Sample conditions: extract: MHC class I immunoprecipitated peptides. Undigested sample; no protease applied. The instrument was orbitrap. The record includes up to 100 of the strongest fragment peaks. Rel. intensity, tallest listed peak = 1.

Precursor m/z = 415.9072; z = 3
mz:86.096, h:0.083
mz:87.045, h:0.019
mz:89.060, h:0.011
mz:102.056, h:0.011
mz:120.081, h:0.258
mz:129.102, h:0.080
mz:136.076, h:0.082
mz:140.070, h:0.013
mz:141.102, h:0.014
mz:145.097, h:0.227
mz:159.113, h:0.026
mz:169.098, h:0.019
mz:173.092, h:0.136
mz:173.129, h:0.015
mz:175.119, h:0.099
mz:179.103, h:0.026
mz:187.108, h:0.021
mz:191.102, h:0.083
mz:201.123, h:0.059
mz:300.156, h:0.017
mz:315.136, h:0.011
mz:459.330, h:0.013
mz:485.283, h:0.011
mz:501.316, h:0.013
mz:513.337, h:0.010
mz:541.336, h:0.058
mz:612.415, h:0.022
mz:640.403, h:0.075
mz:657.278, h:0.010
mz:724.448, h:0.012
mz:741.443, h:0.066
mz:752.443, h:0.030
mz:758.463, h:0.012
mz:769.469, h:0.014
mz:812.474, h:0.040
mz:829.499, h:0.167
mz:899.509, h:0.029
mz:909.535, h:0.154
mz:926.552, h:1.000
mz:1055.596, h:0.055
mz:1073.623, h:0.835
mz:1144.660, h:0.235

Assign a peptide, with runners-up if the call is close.
TAFPATRNVLR
Confidence in the match: confident, 99%

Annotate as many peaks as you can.
- 86.096: imm(L/I)
- 120.081: imm(F)
- 141.102: internal PA-CO
- 145.097: a(2)
- 169.098: internal PA
- 173.092: b(2)
- 175.119: y(1)
- 501.316: y(4)
- 741.443: y(6)-NH3
- 758.463: y(6)
- 812.474: y(7)-NH3
- 829.499: y(7)
- 909.535: y(8)-NH3
- 926.552: y(8)
- 1073.623: y(9)
- 1144.660: y(10)

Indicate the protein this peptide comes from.
ER membrane protein complex subunit 1 (EMC1, Q8N766), residues 650 to 660.

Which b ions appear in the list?
b2.

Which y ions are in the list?
y1, y4, y6, y7, y8, y9 and y10.

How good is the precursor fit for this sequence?
The error is +0.7 ppm relative to the theoretical m/z of 415.9069.